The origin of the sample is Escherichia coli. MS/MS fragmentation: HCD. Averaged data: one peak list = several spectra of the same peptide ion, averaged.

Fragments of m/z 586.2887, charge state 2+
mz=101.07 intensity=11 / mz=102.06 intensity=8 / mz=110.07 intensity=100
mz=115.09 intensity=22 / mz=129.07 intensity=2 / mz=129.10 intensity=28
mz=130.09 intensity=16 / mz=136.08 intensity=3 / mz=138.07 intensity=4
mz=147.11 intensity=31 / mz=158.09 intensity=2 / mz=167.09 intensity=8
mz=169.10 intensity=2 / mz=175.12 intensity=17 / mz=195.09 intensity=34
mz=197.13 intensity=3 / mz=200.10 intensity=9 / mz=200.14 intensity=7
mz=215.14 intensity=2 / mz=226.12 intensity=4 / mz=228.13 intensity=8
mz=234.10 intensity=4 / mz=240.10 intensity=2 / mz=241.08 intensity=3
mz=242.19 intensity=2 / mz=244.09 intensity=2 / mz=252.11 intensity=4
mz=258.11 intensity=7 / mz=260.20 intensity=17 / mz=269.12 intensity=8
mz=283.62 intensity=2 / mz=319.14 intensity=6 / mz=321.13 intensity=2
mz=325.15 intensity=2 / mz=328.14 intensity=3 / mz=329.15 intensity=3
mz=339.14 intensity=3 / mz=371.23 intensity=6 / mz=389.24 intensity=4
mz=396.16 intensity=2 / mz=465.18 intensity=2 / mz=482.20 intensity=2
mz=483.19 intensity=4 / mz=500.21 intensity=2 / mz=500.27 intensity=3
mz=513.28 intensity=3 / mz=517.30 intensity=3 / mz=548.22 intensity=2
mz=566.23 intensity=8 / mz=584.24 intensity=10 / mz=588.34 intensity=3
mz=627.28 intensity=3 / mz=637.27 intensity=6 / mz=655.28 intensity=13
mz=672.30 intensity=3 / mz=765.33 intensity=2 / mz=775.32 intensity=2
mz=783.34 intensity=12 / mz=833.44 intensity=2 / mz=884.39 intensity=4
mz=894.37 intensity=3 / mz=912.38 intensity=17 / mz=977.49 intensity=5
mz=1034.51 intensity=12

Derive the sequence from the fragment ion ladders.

The precursor ion (m/z 586.2887, charge 2+) has a neutral mass of 1170.563 Da.

The y ladder begins at 19.018 (water plus a proton) and is read from the C-terminus:
y1 147.11: +128.09 = K
y2 260.20: +113.09 = L/I
y3 389.24: +129.04 = E
y4 517.30: +128.06 = Q
y5 588.34: +71.04 = A
y? 833.44: +245.10 = possibly M + N
y? 977.49: +144.05 = possibly G + S
y? 1034.51: +57.02 = G
Last y ion to whole peptide (MH+): 137.06 = H

Stepping through the b ions from the N-terminus, beginning from a proton (1.007):
b2 195.09: +194.08 = possibly G + H
b3 252.11: +57.02 = G
b4 339.14: +87.03 = S
b5 396.16: +57.02 = G
b6 483.19: +87.03 = S
b7 584.24: +101.05 = T
b8 655.28: +71.04 = A
b9 783.34: +128.06 = Q
b10 912.38: +129.04 = E
From the last b ion up to MH+ less water: 241.18 = possibly K + L/I

Sequence matched: HGGSGSTAQEIK (theoretical mass 1170.563 Da). Telling L from I takes more than these masses.

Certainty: 0.99
Labelled peaks: Q immonium 101.07 | E immonium 102.06 | H immonium 110.07 | y1-H2O+ 129.10 | y1-NH3+ 130.09 | y1+ 147.11 | a2+ 167.09 | b2+ 195.09 | int. AQ 200.10 | b3-H2O+ 234.10 | int. QE-H2O 240.10 | y2-H2O+ 242.19 | b3+ 252.11 | int. QE 258.11 | y2+ 260.20 | b7-H2O++ 283.62 | b8-H2O++ 319.14 | b4-H2O+ 321.13 | b8++ 328.14 | int. AQE 329.15 | b4+ 339.14 | y3-H2O+ 371.23 | y3+ 389.24 | b5+ 396.16 | b6-H2O+ 465.18 | b6+ 483.19 | y4-NH3+ 500.27 | y4+ 517.30 | b7-H2O+ 566.23 | b7+ 584.24 | y5+ 588.34 | a8+ 627.28 | b8-H2O+ 637.27 | b8+ 655.28 | b9-H2O+ 765.33 | b9+ 783.34 | y8+ 833.44 | a10+ 884.39 | b10-H2O+ 894.37 | b10+ 912.38 | y10+ 977.49 | y11+ 1034.51